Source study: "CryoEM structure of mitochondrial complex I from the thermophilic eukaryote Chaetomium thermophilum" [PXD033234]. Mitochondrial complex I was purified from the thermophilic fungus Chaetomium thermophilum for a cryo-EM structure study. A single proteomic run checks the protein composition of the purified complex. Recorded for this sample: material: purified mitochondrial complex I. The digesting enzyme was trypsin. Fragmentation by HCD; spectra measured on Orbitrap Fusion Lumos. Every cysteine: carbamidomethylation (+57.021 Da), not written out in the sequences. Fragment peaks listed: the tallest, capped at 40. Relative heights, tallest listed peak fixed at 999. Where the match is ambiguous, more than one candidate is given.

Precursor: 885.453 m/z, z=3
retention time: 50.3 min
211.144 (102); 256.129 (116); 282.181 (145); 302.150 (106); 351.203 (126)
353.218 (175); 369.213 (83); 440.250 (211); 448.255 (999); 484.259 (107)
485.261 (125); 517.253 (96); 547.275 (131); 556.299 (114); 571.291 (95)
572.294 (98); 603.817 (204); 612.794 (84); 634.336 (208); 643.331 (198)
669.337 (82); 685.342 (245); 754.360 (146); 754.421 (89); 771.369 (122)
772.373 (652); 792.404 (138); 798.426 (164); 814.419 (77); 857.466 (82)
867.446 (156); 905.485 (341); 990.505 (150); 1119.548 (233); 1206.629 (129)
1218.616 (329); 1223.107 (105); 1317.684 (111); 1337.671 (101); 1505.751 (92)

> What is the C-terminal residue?
K, lysine.

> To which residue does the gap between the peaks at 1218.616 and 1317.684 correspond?
Here the gap is 99.068, a match for valine (V) with its residue mass of 99.068.

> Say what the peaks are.
211.144 b2
302.150 PFG internal
351.203 y3
448.255 y4
603.817 b11(2+)
634.336 y5
669.337 b12(2+)
905.485 b8
990.505 y8
1119.548 y9
1206.629 b11
1218.616 y10
1317.684 y11
1337.671 b12
1505.751 y13

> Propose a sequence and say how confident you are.
IPPRTPENPFGMVVEDQLWPGFK, 0.99

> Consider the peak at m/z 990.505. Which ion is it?
The signal at m/z 990.505 corresponds to y8, namely the last 8 residues (DQLWPGFK), charge 1+.

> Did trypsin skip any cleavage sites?
Yes; the enzyme missed 1, after R4.

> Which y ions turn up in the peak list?
y3, y4, y5, y8, y9, y10, y11 and y13.

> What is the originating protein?
Uncharacterized protein (CTHT_0024080, G0S549, Chaetomium thermophilum), residues 354 to 376.